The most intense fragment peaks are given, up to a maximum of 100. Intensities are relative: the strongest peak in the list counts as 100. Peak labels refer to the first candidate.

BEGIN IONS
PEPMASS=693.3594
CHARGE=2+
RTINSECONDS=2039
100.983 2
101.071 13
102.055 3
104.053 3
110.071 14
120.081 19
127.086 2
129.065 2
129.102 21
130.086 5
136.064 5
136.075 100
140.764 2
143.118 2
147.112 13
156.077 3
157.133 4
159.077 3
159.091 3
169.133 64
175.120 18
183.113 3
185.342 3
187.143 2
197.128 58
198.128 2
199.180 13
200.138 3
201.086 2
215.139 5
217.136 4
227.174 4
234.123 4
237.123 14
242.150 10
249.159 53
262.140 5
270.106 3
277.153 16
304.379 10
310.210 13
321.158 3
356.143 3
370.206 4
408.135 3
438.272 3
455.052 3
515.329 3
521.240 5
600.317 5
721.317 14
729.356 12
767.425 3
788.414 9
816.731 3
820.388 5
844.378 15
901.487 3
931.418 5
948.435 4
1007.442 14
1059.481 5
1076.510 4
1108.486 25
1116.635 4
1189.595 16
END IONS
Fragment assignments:
147.11: y1
262.14: y2
521.24: y4
721.32: y6
820.39: y7
948.44: y8
1076.51: y9
1189.60: y10
197.13: b2
310.21: b3
438.27: b4
129.10: y1-H2O
130.09: y1-NH3
931.42: y8-NH3
1059.48: y9-NH3
169.13: a2
370.21: LQQ internal
101.07: Imm-Q
102.06: Imm-E
104.05: Imm-M
Assignment: PVLQQVAEQMDK
Estimated confidence: 99%
Other contenders: none
Modified residues: none; Elemental formula: C59H100N16O20S; Calculated monoisotopic mass: 1384.7021 Da; Precursor error: +1.6 ppm; Explained intensity: 37%; Backbone bonds with an ion: 8 of 11; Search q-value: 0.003; Measured neutral mass: 1384.704 Da; Residues the ladder does not order: P1-V2, A7-E8, Q9-M10

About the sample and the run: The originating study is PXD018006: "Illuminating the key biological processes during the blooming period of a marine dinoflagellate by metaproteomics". The sample was obtained from Prorocentrum donghaiense. The sample: material: cells (field phytoplankton); setting: coastal sea, dinoflagellate bloom area; extract: tryptic peptides, high-pH reversed-phase fraction. The sample was digested using trypsin. Data were collected with HCD fragmentation on Q Exactive HF.